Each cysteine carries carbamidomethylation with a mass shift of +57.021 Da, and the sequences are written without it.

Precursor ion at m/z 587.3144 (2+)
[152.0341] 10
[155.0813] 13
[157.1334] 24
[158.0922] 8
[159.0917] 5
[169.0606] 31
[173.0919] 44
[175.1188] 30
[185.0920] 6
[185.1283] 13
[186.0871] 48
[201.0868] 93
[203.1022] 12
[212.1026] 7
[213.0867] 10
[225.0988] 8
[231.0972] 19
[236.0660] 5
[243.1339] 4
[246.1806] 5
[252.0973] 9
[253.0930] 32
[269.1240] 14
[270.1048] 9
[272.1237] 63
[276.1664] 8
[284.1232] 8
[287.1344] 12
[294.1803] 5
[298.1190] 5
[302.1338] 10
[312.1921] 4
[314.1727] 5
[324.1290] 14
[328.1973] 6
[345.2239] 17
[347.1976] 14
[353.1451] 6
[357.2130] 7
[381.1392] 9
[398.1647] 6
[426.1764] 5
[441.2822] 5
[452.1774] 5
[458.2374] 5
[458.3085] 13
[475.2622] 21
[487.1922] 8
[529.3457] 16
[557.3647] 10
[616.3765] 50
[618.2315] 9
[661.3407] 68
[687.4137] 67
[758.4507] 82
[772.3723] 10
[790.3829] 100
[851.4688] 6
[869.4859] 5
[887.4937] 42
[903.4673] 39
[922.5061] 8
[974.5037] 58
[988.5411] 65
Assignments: 158.0922 -> a2, 169.0606 -> b2-NH3, 175.1188 -> y1, 186.0871 -> b2, 269.1240 -> b3-H2O, 270.1048 -> b3-NH3, 284.1232 -> internal TEA-H2O, 287.1344 -> b3, 302.1338 -> internal TEA, 328.1973 -> y3-NH3, 345.2239 -> y3, 398.1647 -> b4-H2O, 441.2822 -> y4-NH3, 458.3085 -> y4, 529.3457 -> y5, 616.3765 -> y6, 687.4137 -> y7, 758.4507 -> y8, 869.4859 -> y9-H2O, 887.4937 -> y9, 988.5411 -> y10
Best candidate: GQTEAASALGLR
Estimated probability: 0.99
Calculated monoisotopic mass: 1172.6149 Da; Error: -0.6 ppm; Intensity explained: 40%; Source protein: Glutamate/glutamine/aspartate/asparagine ABC transporter, permease protein (SPO0520, Q5LW23); Position in protein: 319-330; Order not fixed by the main ion series: G1-Q2, G10-L11
Looks chimeric with: AEAIEWQATR/2 at m/z 587.80, with 201.0868 -> b2, 272.1237 -> b3, 276.1664 -> y2, 475.2622 -> y4, 661.3407 -> y5, 790.3829 -> y6, 903.4673 -> y7, 974.5037 -> y8

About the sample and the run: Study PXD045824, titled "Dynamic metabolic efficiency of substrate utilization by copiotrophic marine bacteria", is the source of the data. Species in the dataset: Alteromonas macleodii and Ruegeria pomeroyi DSS-3. The peptides come from proteins digested with trypsin. Note that the instrument was Orbitrap Fusion.